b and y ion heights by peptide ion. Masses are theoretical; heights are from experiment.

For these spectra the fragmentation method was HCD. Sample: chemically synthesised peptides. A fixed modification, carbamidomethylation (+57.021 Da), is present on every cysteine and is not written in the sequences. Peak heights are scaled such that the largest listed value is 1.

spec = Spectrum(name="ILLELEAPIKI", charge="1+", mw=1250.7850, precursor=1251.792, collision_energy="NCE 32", masses=[227.175,260.197,340.259,373.281,469.302,470.334,541.371,582.386,670.413,711.429,782.466,783.497,879.519,912.540,992.603,1025.624,1120.698,1138.708], heights=[0.24,0.56,0.15,0.06,0.55,1.00,0.65,0.17,0.16,0.22,0.31,0.15,0.08,0.07,0.03,0.08,0.02,0.14], assignment=["b2","y2","b3","y3","b4","y4","y5","b5","y6","b6","b7","y7","b8","y8","b9","y9","b10","y10"])

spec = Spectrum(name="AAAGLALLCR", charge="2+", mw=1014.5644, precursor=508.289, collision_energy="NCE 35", masses=[143.081,175.119,214.119,271.140,335.150,384.224,448.234,455.261,561.318,632.355,745.439,802.460,841.460,873.497], heights=[0.48,0.69,0.09,0.19,0.14,0.08,0.31,0.02,0.47,1.00,0.18,0.48,0.09,0.38], assignment=["b2","y1","b3","b4","y2","b5","y3","b6","y4","y5","y6","y7","b9","y8"])

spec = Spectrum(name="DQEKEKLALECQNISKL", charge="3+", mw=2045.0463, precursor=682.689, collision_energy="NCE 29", masses=[132.102,244.093,260.197,347.229,373.135,431.726,436.230,460.313,471.748,496.247,528.290,552.790,574.356,592.812,630.273,672.827,702.414,736.856,758.368,773.419,793.878,837.466,850.420,862.445,871.452,893.936,901.988,942.489,991.488,1055.573,1104.572,1175.609,1184.616], heights=[0.16,1.00,0.69,0.81,0.27,0.06,0.14,0.14,0.15,0.06,0.07,0.09,0.32,0.19,0.28,0.20,0.18,0.24,0.27,0.14,0.63,0.30,0.45,0.78,0.21,0.29,0.34,0.29,0.71,0.24,0.30,0.20,0.14], assignment=["y1","b2","y2","y3","b3","y7²⁺","b7²⁺","y4","b8²⁺","y8²⁺","b9²⁺","y9²⁺","y5","b10²⁺","b5","b11²⁺","y6","b12²⁺","b6","y13²⁺","b13²⁺","y14²⁺","b14²⁺","y7","b7","b15²⁺","y15²⁺","b8","y8","b9","y9","y10","b10"])

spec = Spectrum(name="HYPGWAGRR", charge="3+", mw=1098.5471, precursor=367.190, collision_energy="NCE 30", masses=[175.119,230.143,301.130,323.183,351.693,388.242,400.220,455.204,459.279,481.751,645.358,702.379,799.432], heights=[0.17,0.02,0.25,0.04,0.07,0.04,1.00,0.03,0.05,0.27,0.02,0.07,0.01], assignment=["y1","y4²⁺","b2","y5²⁺","y6²⁺","y3","y7²⁺","b4","y4","y8²⁺","y5","y6","y7"])

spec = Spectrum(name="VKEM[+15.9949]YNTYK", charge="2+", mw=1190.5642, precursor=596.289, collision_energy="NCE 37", masses=[147.113,228.171,310.176,357.213,411.224,525.267,546.755,667.312,688.330,835.365,882.403,964.408], heights=[1.00,0.24,0.50,0.23,0.38,0.16,0.49,0.16,0.40,0.15,0.40,0.57], assignment=["y1","b2","y2","b3","y3","y4","y8²⁺","b5","y5","y6","b7","y7"])

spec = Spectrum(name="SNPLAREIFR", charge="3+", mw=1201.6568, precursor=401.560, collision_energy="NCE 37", masses=[175.119,202.082,322.187,360.711,396.230,435.271,452.772,501.298,558.320,564.314], heights=[0.71,0.25,0.14,0.07,0.46,0.15,0.62,1.00,0.03,0.17], assignment=["y1","b2","y2","y5²⁺","y6²⁺","y3","y7²⁺","y8²⁺","y9²⁺","y4"])

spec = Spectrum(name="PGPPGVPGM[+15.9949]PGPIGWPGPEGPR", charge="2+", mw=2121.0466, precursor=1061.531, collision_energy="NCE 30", masses=[155.081,175.119,252.134,329.193,349.187,406.208,505.277,555.289,602.330,612.310,658.841,659.351,709.363,806.387,809.396,895.442,935.967,960.461,984.493,1013.004,1162.600,1170.598,1219.622,1316.675,1413.698,1617.784,1870.927], heights=[0.25,0.02,0.15,0.17,0.06,0.28,1.00,0.02,0.04,0.05,0.06,0.06,0.42,0.14,0.16,0.04,0.04,0.01,0.56,0.05,0.07,0.01,0.02,0.41,0.04,0.32,0.01], assignment=["b2","y1","b3","y3","b4","b5","b6","y5","b7","y6","y13²⁺","b8","y7","b9","y16²⁺","y8","y19²⁺","b11","y20²⁺","y21²⁺","y11","b13","y12","y13","b15","y16","y19"])

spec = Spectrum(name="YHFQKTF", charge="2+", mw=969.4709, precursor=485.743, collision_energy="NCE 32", masses=[166.086,267.134,301.130,395.229,403.203,404.211,448.198,523.287,576.257,670.356,704.352,805.399,807.415], heights=[0.28,0.22,1.00,0.19,0.10,0.46,0.26,0.08,0.09,0.16,0.06,0.02,0.03], assignment=["y1","y2","b2","y3","b6²⁺","y6²⁺","b3","y4","b4","y5","b5","b6","y6"])

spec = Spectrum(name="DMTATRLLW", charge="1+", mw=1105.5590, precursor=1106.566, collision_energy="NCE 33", masses=[205.097,247.075,318.181,348.122,419.159,520.207,587.366,676.308,688.414,759.451,789.392,860.499,902.476,991.539], heights=[0.03,0.06,0.03,0.13,0.11,0.09,0.06,0.35,0.05,0.07,0.12,0.05,0.21,1.00], assignment=["y1","b2","y2","b3","b4","b5","y4","b6","y5","y6","b7","y7","b8","y8"])

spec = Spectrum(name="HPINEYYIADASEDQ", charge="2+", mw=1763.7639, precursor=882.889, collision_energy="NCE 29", masses=[147.076,235.119,262.103,348.203,391.146,459.211,462.246,478.178,515.753,549.215,551.272,591.289,608.785,644.304,664.242,687.820,735.279,752.341,754.352,848.363,917.415,1030.499,1101.536,1174.490,1216.563,1287.600,1374.632,1503.675,1618.702], heights=[0.57,0.23,0.97,0.11,0.16,0.28,0.05,0.25,0.39,0.10,0.25,0.14,0.12,0.06,0.08,0.02,0.14,0.02,0.42,0.05,1.00,0.84,0.53,0.02,0.44,0.51,0.18,0.26,0.11], assignment=["y1","b2","y2","b3","y3","b7²⁺","b4","y4","b8²⁺","y5","b9²⁺","b5","b10²⁺","b11²⁺","y6","b12²⁺","y7","b13²⁺","b6","y8","b7","b8","b9","y10","b10","b11","b12","b13","b14"])

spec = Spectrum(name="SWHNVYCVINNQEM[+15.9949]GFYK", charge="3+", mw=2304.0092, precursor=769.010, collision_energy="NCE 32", masses=[147.113,274.119,310.176,394.180,411.178,457.245,474.195,514.266,523.729,525.220,624.289,661.301,694.314,758.344,787.352,790.344,918.403,947.383,1032.446,1046.451,1146.488,1159.535,1259.573], heights=[0.43,0.07,0.44,0.09,0.31,0.08,0.49,0.49,0.06,0.43,0.80,0.38,0.06,0.06,0.60,0.43,0.27,1.00,0.40,0.87,0.86,0.20,0.19], assignment=["y1","b2","y2","b6²⁺","b3","y3","b7²⁺","y4","b8²⁺","b4","b5","y5","b11²⁺","b12²⁺","b6","y6","y7","b7","y8","b8","y9","b9","y10"])